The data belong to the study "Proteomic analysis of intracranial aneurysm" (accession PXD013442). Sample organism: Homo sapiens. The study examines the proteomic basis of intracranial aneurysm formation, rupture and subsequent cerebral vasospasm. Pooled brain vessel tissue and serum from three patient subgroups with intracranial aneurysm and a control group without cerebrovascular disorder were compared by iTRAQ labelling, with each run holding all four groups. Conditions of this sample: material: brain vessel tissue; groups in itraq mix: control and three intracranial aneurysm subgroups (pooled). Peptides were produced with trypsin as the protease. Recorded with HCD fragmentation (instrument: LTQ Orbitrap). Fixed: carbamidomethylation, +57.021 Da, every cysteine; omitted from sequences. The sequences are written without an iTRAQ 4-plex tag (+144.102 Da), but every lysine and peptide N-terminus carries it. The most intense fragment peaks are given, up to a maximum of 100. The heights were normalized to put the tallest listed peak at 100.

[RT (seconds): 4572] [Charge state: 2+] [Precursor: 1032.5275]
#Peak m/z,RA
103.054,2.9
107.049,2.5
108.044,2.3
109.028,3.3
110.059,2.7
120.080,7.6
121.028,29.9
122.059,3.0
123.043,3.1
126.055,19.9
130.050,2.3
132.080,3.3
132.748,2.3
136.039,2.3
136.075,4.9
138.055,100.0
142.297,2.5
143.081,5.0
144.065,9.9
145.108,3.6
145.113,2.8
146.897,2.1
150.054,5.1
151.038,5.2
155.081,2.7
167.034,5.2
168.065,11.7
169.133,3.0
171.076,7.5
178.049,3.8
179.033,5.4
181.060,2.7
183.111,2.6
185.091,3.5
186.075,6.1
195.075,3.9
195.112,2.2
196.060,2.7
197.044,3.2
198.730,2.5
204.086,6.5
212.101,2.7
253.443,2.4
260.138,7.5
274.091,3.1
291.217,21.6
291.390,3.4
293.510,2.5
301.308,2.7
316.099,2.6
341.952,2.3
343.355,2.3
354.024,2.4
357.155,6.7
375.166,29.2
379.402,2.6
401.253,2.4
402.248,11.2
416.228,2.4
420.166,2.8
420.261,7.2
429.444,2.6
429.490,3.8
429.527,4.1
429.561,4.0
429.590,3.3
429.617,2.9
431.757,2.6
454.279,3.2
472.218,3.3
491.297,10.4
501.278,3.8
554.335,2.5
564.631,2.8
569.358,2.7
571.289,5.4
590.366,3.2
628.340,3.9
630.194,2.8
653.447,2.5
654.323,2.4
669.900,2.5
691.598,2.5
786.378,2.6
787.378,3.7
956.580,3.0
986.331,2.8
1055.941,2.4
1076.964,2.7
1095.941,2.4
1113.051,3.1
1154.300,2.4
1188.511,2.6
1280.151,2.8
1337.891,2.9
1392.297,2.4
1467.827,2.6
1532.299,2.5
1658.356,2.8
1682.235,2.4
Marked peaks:
291.217: y1
420.261: y2
491.297: y3
590.366: y4
260.138: b1
375.166: b2
472.218: b3
571.289: b4
786.378: b6
402.248: y2-H2O
357.155: b2-H2O
654.323: b5-H2O
120.080: F immonium
Best match: DDPVTNLNNAFEVAEK
Reliability: 0.99
Precursor mass error: -0.5 ppm | Intensity explained: 22% | Backbone bonds with an ion: 9 of 15 | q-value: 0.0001 | From protein: Alpha-actinin-4 (ACTN4, O43707) | Organism: Homo sapiens | Neutral mass: 2063.040 Da | Order taken from the database: T5-N6, L7-E12